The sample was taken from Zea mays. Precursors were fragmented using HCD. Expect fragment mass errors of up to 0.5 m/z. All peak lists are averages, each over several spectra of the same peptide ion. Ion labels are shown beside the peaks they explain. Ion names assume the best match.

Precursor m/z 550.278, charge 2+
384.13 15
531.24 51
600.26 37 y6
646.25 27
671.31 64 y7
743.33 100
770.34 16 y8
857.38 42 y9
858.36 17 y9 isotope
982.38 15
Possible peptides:
  QNSVAVGPDGR | 90%
Mods: none
Backbone bonds with an ion: 4 of 10